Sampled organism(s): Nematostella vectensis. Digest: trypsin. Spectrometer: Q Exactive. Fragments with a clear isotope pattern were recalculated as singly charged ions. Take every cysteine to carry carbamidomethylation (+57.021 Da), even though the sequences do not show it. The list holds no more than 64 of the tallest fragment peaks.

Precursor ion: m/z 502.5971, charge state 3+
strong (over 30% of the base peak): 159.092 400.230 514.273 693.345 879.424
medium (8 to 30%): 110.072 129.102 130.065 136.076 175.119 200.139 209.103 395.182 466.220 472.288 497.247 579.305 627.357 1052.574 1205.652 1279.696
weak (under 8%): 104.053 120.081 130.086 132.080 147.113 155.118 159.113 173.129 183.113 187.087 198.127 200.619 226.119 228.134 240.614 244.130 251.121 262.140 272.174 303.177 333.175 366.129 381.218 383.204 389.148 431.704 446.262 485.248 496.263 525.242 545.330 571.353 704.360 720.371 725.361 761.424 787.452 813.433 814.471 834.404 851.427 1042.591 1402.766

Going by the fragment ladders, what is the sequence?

The neutral mass calculated from the precursor m/z 502.5971 and charge 3+ is 1504.769 Da.

Take water plus a proton (19.018) as the start and read the y series from the C-terminus:
y1 175.119: +156.101 = R
y2 303.177: +128.058 = Q
y3 400.230: +97.053 = P
y4 514.273: +114.043 = N
y5 627.357: +113.084 = L/I
y6 813.433: +186.076 = W
From the end of the y ladder to the whole peptide (MH+): 692.34 = unidentified residues

Stepping through the b ions from the N-terminus, beginning from a proton (1.007):
b2 209.103: +208.096 = maybe A + H; order not shown
b3 395.182: +186.079 = W
b4 466.220: +71.038 = A
b5 579.305: +113.085 = L/I
b6 693.345: +114.040 = N
b7 879.424: +186.079 = W

The steps fix <gap 208.096>WALNWLNPQR, where a mass stands for residues that they leave open. L = Leu or Ile.

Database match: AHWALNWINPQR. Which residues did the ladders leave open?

AH accounts for the 208.096 gap (calc. 208.096).
Total: 1504.769 Da calculated, 1504.769 Da from the precursor.

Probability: 0.99
Identified fragments: {"110.072": "imm(H)", "159.092": "imm(W)", "175.119": "y1", "200.139": "internal LN-CO", "200.619": "y3(2+)", "209.103": "b2", "226.119": "internal PQ", "228.134": "internal LN", "303.177": "y2", "383.204": "y3-NH3", "395.182": "b3", "400.230": "y3", "431.704": "b7-NH3(2+)", "466.220": "b4", "485.248": "internal WALN", "496.263": "y4-H2O", "497.247": "y4-NH3", "514.273": "y4", "579.305": "b5", "627.357": "y5", "693.345": "b6", "813.433": "y6", "851.427": "a7", "879.424": "b7"}